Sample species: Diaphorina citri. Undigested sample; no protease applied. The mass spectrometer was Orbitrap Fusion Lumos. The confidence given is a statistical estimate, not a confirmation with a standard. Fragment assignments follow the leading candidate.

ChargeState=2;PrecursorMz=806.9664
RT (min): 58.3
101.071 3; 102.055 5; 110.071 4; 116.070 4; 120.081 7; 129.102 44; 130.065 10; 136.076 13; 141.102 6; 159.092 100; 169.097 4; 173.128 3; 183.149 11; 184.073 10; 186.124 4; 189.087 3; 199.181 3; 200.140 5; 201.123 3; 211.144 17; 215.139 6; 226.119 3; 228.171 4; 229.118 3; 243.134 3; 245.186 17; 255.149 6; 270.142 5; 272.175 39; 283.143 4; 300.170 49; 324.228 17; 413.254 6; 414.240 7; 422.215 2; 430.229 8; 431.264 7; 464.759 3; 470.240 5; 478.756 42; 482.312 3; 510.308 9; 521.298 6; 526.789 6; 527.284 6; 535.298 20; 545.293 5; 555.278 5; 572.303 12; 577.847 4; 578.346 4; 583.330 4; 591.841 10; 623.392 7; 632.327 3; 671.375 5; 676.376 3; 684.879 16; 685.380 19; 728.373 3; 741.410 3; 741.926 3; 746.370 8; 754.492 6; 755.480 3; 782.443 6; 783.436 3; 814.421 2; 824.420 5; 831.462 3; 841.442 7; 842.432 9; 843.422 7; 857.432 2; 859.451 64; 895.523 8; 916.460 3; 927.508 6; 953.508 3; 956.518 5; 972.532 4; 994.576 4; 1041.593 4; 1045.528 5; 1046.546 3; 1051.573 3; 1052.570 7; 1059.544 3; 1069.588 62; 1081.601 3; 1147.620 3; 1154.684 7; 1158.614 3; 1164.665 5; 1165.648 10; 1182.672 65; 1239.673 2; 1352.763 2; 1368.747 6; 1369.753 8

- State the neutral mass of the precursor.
  1611.918 Da, the result of (m/z minus 1.00728) times 2.

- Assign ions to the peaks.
  245.186 y2, 431.264 y3, 754.492 y6, 189.087 b2, 545.293 b5, 632.327 b6, 746.370 b7, 859.451 b8, 430.229 b8²⁺, 478.756 b9²⁺, 1069.588 b10, 535.298 b10²⁺, 1182.672 b11, 591.841 b11²⁺, 1368.747 b12, 684.879 b12²⁺, 413.254 y3-H2O, 270.142 b3-H2O, 527.284 b5-H2O, 841.442 b8-H2O, 842.432 b8-NH3, 470.240 b9-NH3²⁺, 1051.573 b10-H2O, 1052.570 b10-NH3, 526.789 b10-NH3²⁺, 1164.665 b11-H2O, 1165.648 b11-NH3, 583.330 b11-NH3²⁺, 831.462 a8, 1041.593 a10, 1154.684 a11, 183.149 internal LP-CO, 211.144 internal LP, 228.171 internal VK, 272.175 internal IW-CO, 300.170 internal IW, 324.228 internal LPI, 510.308 internal PIIW, 623.392 internal PIIWL, 102.055 imm(E), 159.092 imm(W), 685.380 b12²⁺ M+1, 1369.753 b12 M+1

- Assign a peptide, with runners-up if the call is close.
  TSVKESNLPIIWLL - 0.99

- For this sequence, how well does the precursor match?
  The theoretical m/z is 806.9691, which gives an error of -3.3 ppm.

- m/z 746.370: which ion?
  m/z 746.370 = b7; the first 7 residues (TSVKESN), charge 1+.

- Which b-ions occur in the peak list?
  b2, b5, b6, b7, b8, b9, b10, b11 and b12.

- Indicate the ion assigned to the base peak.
  Ion imm(W) is the peak at m/z 159.092: the immonium ion of tryptophan.